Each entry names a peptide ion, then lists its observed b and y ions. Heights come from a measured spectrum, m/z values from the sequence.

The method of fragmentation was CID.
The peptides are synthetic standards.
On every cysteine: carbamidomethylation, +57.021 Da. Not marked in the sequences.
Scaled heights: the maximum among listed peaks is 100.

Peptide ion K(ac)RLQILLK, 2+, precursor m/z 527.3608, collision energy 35
> 794.5247 100 [b6]
> 907.6088 86 [b7]
> 681.4406 54 [b5]
> 260.1969 23 [y2]
> 397.7660 19 [b6^2+]
> 568.3566 15 [b4]
> 341.2239 12 [b5^2+]
> 373.2809 12 [y3]
> 440.2980 9 [b3]
> 327.2139 7 [b2]
> 454.3080 7 [b7^2+]
> 284.6819 4 [b4^2+]
> 486.3650 4 [y4]
> 727.5076 4 [y6]

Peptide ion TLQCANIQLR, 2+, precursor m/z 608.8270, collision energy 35
> 501.7611 100 [y8^2+]
> 874.4564 47 [y7]
> 416.2616 34 [y3]
> 643.3886 21 [y5]
> 1002.5150 20 [y8]
> 714.4257 19 [y6]
> 801.3923 14 [b7]
> 529.3456 13 [y4]
> 288.2030 12 [y2]
> 503.2282 10 [b4]
> 574.2654 9 [b5]
> 343.1976 7 [b3]
> 1042.5350 6 [b9]
> 215.1390 5 [b2]
> 688.3083 5 [b6]
> 929.4509 5 [b8]
> 558.3032 3 [y9^2+]
> 175.1190 2 [y1]

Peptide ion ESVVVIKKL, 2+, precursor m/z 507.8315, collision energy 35
> 600.4443 100 [y5]
> 442.2842 90 [b8^2+]
> 699.5127 70 [y6]
> 501.3759 60 [y4]
> 260.1969 50 [y2]
> 388.2918 40 [y3]
> 399.7942 40 [y7^2+]
> 443.3102 40 [y8^2+]
> 316.1503 20 [b3]
> 415.2187 20 [b4]
> 627.3712 20 [b6]
> 798.5811 20 [y7]
> 883.5612 20 [b8]
> 350.2600 10 [y6^2+]